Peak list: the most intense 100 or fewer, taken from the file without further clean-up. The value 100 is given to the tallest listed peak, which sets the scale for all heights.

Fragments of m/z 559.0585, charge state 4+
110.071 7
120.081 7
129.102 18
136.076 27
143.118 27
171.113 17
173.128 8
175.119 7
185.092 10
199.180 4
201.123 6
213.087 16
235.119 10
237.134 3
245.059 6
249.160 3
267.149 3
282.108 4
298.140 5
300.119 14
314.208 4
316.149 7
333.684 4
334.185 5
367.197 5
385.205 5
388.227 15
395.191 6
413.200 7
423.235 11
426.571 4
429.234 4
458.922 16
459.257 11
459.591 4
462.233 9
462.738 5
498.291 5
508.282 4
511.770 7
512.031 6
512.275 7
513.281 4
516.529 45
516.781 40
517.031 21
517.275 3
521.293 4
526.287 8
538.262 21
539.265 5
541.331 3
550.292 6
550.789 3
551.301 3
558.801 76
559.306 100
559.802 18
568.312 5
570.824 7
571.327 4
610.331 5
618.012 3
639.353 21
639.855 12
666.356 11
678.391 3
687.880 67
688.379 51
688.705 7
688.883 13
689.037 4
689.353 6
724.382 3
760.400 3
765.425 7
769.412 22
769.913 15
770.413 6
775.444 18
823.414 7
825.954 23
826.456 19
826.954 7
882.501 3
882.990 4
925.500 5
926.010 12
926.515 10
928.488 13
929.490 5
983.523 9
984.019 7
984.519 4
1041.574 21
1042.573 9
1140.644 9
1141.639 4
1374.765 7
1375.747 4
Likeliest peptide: VAPDSILYPHVLYVKDTFR (confidence 99%)
PTMs: none
Mass error: +4.7 ppm
Share of listed intensity explained: 68%
Cleavages seen: 16 of 18
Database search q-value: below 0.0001
From protein: GCN5-related N-acetyltransferase (Amuc_0373, B2UNA0)
Taxon: Akkermansia muciniphila
Observed mass: 2232.205 Da
Stretches of unproven order: V1-A2, T17-F18
Identified fragments:
* 175.119 = y1
* 423.235 = y3
* 538.262 = y4
* 666.356 = y5
* 333.684 = y5²⁺
* 765.425 = y6
* 928.488 = y7
* 1041.574 = y8
* 521.293 = y8²⁺
* 1140.644 = y9
* 570.824 = y9²⁺
* 639.353 = y10²⁺
* 426.571 = y10³⁺
* 1374.765 = y11
* 687.880 = y11²⁺
* 458.922 = y11³⁺
* 769.412 = y12²⁺
* 825.954 = y13²⁺
* 882.501 = y14²⁺
* 926.010 = y15²⁺
* 983.523 = y16²⁺
* 516.529 = y17⁴⁺
* 171.113 = b2
* 760.400 = y12-H2O²⁺
* 143.118 = a2
* 173.128 = int SI-CO
* 185.092 = int PD-CO
* 201.123 = int SI
* 213.087 = int PD
* 235.119 = int PH
* 237.134 = int HV
* 282.108 = int PDS-H2O
* 298.140 = int DSI-H2O
* 300.119 = int PDS
* 314.208 = int SIL
* 316.149 = int DSI
* 334.185 = int PHV
* 413.200 = int PDSI
* 429.234 = int DSIL
* 513.281 = int HVLY
* 526.287 = int PDSIL
* 610.331 = int PHVLY
* 689.353 = int PDSILY
* 110.071 = imm. H
* 120.081 = imm. F
* 136.076 = imm. Y
* 459.257 = y11³⁺+i
* 459.591 = y11³⁺+2i
* 516.781 = y17⁴⁺+i
* 517.031 = y17⁴⁺+2i
* 539.265 = y4+i
* 571.327 = y9²⁺+i
* 639.855 = y10²⁺+i
* 688.379 = y11²⁺+i
* 688.883 = y11²⁺+2i
* 769.913 = y12²⁺+i
* 770.413 = y12²⁺+2i
* 826.456 = y13²⁺+i
* 826.954 = y13²⁺+2i
* 926.515 = y15²⁺+i
* 929.490 = y7+i
* 984.019 = y16²⁺+i
* 984.519 = y16²⁺+2i
* 1042.573 = y8+i
* 1141.639 = y9+i

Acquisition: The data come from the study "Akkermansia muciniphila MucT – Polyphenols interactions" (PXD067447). In terms of species, the sample is from Akkermansia muciniphila ATCC BAA-835. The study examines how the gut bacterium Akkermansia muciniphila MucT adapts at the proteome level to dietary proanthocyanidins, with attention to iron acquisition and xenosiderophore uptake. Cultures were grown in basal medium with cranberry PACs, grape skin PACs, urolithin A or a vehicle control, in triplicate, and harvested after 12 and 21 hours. Cleavage enzyme: trypsin. How were the spectra acquired? On Orbitrap Exploris 480, using HCD.